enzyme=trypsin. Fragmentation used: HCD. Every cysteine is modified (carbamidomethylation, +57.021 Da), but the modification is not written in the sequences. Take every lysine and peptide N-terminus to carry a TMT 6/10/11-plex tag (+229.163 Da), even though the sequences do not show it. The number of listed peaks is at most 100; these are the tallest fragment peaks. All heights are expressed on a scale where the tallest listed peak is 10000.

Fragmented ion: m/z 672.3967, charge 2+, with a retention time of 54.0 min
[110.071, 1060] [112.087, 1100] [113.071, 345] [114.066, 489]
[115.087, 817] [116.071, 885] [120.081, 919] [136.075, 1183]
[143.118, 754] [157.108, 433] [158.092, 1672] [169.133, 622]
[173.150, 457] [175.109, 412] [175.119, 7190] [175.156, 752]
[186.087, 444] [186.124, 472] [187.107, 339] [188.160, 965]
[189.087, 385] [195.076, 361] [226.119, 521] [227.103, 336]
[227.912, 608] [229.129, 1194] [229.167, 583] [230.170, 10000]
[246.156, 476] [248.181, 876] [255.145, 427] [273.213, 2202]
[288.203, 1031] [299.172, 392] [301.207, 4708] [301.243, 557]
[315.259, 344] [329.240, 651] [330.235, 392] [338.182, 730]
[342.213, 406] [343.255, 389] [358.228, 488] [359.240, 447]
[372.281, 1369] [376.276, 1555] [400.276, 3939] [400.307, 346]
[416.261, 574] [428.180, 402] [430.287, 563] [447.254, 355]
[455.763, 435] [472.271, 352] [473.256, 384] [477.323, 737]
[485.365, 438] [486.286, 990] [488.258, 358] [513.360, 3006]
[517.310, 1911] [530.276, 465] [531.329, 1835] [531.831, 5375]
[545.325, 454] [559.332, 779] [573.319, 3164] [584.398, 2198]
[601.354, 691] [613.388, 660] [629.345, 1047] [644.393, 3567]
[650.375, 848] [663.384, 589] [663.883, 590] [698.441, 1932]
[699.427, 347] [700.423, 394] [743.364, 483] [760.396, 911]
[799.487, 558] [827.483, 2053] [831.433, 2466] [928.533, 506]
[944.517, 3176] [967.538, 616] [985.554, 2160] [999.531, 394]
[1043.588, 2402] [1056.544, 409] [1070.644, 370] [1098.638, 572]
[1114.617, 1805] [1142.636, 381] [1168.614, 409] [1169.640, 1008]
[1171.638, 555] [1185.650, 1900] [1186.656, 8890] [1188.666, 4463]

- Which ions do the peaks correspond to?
  * 175.119 = y1
* 246.156 = y2
* 359.240 = y3
* 416.261 = y4
* 517.310 = y5
* 760.396 = y7
* 831.433 = y8
* 944.517 = y9
* 1043.588 = y10
* 301.207 = b1
* 400.276 = b2
* 513.360 = b3
* 584.398 = b4
* 698.441 = b5
* 827.483 = b6
* 928.533 = b7
* 985.554 = b8
* 1098.638 = b9
* 157.108 = y1-H2O
* 158.092 = y1-NH3
* 229.129 = y2-NH3
* 342.213 = y3-NH3
* 743.364 = y7-NH3
* 967.538 = b8-H2O
* 273.213 = a1
* 372.281 = a2
* 485.365 = a3
* 799.487 = a6
* 1070.644 = a9
* 663.883 = precursor-NH3^2+
* 299.172 = LAN internal
* 112.087 = immonium R-NH3
* 230.170 = whole tag

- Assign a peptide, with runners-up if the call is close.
  1. AVLANETGLAR | 99%

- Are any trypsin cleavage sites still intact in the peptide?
  Count: 0.

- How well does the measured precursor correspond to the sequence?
  m/z calculated: 672.3959. Resulting error: +1.3 ppm.

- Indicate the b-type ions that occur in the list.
  b1, b2, b3, b4, b5, b6, b7, b8 and b9.